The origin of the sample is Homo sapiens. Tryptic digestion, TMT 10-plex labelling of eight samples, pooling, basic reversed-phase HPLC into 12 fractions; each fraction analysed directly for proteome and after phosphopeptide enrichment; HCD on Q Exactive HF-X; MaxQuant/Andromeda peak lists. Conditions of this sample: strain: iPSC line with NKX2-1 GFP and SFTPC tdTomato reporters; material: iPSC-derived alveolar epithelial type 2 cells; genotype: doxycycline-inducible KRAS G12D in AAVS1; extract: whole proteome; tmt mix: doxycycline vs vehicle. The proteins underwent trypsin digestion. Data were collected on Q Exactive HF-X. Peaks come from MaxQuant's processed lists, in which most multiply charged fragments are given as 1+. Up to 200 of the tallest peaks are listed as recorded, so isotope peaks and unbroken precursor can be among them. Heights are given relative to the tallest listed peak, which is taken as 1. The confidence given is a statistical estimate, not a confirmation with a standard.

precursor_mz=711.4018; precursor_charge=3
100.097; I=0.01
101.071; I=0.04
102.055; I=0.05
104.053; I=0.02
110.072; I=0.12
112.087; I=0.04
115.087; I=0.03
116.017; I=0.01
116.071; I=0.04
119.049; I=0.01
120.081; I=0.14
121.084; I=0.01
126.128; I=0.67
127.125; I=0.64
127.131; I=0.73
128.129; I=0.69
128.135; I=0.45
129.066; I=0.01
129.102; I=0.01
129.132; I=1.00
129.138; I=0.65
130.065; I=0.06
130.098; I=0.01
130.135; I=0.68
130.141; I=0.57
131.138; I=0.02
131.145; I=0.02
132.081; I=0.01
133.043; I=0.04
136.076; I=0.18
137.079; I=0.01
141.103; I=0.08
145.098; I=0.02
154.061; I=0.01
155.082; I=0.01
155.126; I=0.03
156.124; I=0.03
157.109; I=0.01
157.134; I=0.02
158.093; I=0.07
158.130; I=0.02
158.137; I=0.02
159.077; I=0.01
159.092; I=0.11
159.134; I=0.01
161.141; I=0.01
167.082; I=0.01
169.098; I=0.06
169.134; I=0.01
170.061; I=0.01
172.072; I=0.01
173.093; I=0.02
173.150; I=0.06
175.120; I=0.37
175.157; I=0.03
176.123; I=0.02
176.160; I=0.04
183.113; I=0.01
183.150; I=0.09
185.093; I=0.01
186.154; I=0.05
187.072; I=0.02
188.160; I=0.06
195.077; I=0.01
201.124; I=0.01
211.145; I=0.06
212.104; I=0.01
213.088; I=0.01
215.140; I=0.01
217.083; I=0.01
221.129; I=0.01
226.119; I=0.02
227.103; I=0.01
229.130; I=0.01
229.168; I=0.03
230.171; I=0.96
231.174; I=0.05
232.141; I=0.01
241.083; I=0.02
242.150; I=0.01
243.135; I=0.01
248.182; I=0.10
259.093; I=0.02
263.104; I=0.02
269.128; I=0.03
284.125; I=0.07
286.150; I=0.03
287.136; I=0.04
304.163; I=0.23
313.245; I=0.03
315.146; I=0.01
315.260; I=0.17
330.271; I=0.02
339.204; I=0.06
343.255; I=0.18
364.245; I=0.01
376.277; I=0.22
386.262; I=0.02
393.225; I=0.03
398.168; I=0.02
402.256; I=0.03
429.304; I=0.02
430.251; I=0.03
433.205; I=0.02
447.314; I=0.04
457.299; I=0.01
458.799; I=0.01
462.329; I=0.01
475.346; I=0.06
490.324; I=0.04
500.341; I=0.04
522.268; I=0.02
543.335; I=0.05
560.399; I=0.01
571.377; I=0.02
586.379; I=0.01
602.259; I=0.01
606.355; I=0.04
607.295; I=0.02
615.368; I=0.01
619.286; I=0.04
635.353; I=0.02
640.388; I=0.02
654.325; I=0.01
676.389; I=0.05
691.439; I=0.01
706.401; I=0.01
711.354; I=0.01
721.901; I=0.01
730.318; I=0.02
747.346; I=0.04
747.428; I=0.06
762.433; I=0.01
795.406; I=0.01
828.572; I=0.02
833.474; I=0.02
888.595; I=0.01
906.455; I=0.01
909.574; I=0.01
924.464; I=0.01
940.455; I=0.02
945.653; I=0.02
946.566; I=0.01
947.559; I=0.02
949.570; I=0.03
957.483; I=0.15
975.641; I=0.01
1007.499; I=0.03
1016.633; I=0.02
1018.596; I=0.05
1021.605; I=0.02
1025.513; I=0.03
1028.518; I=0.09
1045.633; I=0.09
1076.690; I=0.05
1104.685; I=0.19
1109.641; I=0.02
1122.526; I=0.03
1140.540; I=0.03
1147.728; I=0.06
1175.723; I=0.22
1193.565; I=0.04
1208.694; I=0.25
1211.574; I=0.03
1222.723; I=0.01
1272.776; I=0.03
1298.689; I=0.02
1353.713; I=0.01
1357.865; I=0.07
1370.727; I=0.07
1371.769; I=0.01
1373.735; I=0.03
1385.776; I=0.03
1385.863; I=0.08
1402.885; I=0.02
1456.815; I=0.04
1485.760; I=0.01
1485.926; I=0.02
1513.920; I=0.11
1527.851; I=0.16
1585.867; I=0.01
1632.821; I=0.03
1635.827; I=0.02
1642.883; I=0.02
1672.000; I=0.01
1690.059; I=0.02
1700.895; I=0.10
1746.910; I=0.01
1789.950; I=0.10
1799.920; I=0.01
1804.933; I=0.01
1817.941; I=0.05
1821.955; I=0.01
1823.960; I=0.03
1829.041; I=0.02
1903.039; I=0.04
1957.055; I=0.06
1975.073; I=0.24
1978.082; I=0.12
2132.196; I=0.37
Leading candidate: [TMT6plex]-IFDAAK[TMT6plex]APIQWEER
Match confidence: firm, 99%
Chemical formula: C93[13C]8H156N22[15N]2O26
Calculated monoisotopic mass: 2131.1832 Da
Error: +0.2 ppm
Backbone bonds with an ion: 13 of 13
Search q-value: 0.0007
From protein: Isocitrate dehydrogenase [NAD] subunit alpha, mitochondrial (IDH3A, P50213)
Order not shown by the fragments: none
Ion assignments: 101.071 Imm-Q; 102.055 Imm-E; 112.087 Imm-R-NH3; 120.081 Imm-F; 121.084 Imm-F M+1; 126.128 reporter ion; 127.125 reporter ion; 127.131 reporter ion; 128.129 reporter ion; 128.135 reporter ion; 129.132 reporter ion; 129.138 reporter ion; 130.135 reporter ion; 130.141 reporter ion; 131.138 reporter ion; 131.145 reporter ion; 157.109 y1-H2O; 158.093 y1-NH3; 159.092 Imm-W; 175.120 y1; 176.123 y1 M+1; 230.171 whole tag; 231.174 whole tag M+1; 286.150 y2-H2O; 287.136 y2-NH3; 304.163 y2; 315.260 a1; 339.204 internal PIQ; 343.255 b1; 433.205 y3; 462.329 a2; 490.324 b2; 500.341 internal AAK[TMT6plex]; 571.377 internal AAK[TMT6plex]A; 602.259 y4-NH3; 615.368 internal DAAK[TMT6plex]; 619.286 y4; 654.325 internal PIQWE; 676.389 b4; 730.318 y5-NH3; 747.346 y5; 747.428 b5; 940.455 y7-NH3; 957.483 y7; 1028.518 y8; 1076.690 a6; 1104.685 b6; 1147.728 a7; 1175.723 b7; 1272.776 b8; 1357.865 a9; 1385.776 y9; 1385.863 b9; 1456.815 y10; 1485.926 a10; 1513.920 b10; 1527.851 y11; 1642.883 y12; 1789.950 y13; 1829.041 b12; 2132.196 precursor